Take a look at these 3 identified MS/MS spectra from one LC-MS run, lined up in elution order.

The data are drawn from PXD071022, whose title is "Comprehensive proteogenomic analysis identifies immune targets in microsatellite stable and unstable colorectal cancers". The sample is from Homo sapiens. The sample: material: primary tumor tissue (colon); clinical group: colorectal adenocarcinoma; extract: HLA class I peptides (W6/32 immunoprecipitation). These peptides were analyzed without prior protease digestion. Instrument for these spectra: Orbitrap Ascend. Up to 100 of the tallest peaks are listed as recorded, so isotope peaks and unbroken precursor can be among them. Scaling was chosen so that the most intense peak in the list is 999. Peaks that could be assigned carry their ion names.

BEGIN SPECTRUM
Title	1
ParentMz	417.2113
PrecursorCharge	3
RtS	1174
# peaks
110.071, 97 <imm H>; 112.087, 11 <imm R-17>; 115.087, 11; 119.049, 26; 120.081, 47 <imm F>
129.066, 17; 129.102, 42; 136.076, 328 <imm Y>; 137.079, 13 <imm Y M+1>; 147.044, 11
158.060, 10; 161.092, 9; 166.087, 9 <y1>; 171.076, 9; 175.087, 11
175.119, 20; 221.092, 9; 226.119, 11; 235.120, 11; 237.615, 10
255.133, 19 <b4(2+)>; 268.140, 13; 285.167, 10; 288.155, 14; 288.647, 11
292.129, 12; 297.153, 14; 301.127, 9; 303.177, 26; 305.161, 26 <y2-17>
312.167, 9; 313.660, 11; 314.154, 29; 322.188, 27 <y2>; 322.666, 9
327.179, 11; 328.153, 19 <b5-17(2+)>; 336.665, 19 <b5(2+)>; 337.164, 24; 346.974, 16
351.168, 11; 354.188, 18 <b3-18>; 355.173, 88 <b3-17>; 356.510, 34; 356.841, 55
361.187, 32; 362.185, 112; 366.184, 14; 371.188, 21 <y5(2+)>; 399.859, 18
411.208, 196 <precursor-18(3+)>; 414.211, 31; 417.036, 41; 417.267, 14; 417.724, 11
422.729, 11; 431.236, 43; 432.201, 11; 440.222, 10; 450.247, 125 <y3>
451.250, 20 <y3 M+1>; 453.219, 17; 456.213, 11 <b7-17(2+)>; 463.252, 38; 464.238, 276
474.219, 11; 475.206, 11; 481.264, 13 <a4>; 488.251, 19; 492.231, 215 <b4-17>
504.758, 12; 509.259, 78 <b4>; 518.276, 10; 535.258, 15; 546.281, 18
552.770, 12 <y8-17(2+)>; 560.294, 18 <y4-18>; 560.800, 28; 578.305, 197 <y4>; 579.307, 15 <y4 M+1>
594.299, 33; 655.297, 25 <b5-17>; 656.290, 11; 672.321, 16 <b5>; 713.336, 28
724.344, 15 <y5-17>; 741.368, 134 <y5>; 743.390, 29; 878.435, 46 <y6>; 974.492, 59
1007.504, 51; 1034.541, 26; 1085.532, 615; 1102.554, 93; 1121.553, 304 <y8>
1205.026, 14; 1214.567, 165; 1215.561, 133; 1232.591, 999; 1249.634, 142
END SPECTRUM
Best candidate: QSRHYQQRF, probability 0.95

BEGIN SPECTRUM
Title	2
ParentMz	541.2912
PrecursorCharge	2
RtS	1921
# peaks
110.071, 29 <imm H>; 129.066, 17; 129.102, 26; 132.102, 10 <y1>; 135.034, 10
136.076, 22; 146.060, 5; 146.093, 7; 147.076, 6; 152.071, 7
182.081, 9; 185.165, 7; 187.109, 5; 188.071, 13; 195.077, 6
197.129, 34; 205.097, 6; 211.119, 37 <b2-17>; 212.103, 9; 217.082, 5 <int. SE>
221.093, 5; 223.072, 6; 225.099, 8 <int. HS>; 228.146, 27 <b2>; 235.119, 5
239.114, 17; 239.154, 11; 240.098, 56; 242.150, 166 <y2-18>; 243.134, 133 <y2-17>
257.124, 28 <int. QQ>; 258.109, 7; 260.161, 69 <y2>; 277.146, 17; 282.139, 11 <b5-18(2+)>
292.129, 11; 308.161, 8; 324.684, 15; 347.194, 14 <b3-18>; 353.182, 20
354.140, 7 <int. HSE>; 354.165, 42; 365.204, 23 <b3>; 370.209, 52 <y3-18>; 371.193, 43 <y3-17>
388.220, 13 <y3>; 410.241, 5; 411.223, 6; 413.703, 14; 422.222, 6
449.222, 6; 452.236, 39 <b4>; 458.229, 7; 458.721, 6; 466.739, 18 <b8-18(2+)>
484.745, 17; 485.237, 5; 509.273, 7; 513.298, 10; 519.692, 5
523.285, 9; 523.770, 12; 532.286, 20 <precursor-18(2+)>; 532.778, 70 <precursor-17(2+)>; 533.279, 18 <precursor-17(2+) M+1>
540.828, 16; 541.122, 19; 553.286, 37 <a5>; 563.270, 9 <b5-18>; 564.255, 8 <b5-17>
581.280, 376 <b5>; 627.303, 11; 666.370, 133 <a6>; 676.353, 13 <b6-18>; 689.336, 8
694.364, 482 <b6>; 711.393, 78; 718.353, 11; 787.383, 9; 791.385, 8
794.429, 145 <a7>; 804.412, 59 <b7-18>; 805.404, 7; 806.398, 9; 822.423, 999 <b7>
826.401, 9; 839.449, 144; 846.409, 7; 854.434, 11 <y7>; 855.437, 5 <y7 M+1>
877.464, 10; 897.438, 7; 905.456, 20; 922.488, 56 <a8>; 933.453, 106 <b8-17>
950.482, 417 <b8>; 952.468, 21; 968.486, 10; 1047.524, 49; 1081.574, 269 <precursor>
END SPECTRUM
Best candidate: ARHSEIQQL, probability 0.99

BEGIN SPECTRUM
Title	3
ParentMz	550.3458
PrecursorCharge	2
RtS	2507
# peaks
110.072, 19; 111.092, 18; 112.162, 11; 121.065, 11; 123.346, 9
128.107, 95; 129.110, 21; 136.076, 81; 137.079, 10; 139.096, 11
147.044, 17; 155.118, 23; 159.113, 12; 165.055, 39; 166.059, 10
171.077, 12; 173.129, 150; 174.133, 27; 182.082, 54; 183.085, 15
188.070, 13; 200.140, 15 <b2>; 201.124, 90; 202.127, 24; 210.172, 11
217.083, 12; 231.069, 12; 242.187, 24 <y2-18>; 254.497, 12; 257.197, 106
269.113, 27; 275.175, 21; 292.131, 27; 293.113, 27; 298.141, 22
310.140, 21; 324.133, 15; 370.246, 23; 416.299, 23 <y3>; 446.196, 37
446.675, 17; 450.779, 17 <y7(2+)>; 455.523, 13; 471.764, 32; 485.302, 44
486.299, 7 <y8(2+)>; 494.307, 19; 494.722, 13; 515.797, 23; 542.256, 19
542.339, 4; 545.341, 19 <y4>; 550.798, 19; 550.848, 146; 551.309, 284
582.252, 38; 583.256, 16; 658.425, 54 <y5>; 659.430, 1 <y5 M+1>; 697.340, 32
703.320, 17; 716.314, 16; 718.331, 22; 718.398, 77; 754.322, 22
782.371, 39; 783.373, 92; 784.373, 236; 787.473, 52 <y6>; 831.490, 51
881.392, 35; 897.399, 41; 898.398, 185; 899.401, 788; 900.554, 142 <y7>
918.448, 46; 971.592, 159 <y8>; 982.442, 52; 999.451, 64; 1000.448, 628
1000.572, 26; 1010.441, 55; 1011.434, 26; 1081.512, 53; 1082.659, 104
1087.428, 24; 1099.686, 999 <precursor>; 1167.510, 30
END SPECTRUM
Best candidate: KALELERKL, probability 0.90